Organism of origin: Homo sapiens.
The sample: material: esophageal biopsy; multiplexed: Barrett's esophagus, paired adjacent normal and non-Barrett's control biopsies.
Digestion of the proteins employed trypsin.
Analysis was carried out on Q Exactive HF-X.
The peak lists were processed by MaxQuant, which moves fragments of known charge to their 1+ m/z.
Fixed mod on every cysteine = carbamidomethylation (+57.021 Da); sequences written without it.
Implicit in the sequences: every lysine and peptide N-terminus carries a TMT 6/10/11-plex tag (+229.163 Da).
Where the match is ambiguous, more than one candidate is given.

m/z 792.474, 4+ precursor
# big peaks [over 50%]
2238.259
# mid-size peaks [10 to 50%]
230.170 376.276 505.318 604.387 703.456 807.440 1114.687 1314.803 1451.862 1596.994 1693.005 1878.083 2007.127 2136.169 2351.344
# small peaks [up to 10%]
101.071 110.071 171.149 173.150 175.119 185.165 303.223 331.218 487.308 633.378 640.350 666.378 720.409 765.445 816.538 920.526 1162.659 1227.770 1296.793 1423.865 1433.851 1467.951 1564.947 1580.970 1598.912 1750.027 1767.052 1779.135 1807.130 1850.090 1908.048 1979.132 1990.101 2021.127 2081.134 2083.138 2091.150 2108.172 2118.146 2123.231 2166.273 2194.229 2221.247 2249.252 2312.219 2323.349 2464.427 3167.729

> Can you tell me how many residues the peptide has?
Number of residues: 20.

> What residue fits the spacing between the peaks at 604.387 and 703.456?
Gap 99.069: valine (V), residue mass 99.068.

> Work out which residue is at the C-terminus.
Lysine, i.e. K.

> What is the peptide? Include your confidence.
TPPDKKLEPISNDDLLVVEK
Posterior probability: 99%

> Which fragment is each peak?
376.28: y1
505.32: y2
604.39: y3
703.46: y4
816.54: y5
331.22: b1
640.35: b4
1467.95: b7
1596.99: b8
1807.13: b10
2123.23: b13
2238.26: b14
2351.34: b15
2464.43: b16
487.31: y2-18
2221.25: b14-17
303.22: a1
1779.14: a10
2323.35: a15
230.17: intact tag

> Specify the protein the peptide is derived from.
Myoferlin (MYOF, Q9NZM1), residues 548 to 567.

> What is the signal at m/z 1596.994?
m/z 1596.994 corresponds to b8, i.e. the first 8 residues (TPPDKKLE), charge 1+.

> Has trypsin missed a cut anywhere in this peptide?
2 left uncut: after K5 and K6.

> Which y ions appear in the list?
y1, y2, y3, y4 and y5.